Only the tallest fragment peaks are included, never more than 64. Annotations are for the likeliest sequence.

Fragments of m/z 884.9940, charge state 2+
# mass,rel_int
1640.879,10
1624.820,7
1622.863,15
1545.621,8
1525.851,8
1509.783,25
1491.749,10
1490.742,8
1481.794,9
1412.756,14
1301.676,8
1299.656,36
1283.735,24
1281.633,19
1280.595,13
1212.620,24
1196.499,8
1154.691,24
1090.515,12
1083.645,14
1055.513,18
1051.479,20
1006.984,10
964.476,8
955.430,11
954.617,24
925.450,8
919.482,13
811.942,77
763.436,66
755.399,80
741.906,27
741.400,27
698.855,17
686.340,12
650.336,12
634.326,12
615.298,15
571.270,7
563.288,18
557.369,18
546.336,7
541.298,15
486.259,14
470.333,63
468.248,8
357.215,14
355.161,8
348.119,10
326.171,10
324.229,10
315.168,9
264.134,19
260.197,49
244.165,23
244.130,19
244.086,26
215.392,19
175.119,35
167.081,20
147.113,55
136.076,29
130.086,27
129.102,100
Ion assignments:
129.102,y1-H2O
130.086,y1-NH3
147.113,y1
244.130,b2
260.197,y2
324.229,internal PLL
357.215,b3
468.248,b4-H2O
470.333,y4
486.259,b4
557.369,y5
615.298,b5
650.336,b12++
686.340,b6
698.855,b13++
755.399,b14++
763.436,y14++
811.942,b15++
954.617,y9
1083.645,y10
1154.691,y11
1212.620,b11
1281.633,b12-H2O
1283.735,y12
1299.656,b12
1412.756,y13
1481.794,a14
1509.783,b14
1525.851,y14
1622.863,b15
1640.879,y15
Rank 1: KDLEEAEGRLASPLLK
Estimated probability: 99%
Molecular formula: C77H133N21O26 | Mass error: +0.2 ppm | Matched intensity: 65% | Residues the ladder does not order: G8-A11

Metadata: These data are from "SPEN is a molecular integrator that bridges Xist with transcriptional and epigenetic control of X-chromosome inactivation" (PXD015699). organism=Mus musculus. Conditions of this sample: material: nuclear extract; extract: GFP-trap immunoprecipitate. Peptides were produced with trypsin as the protease. Precursors were fragmented using HCD; instrument: Q Exactive HF-X.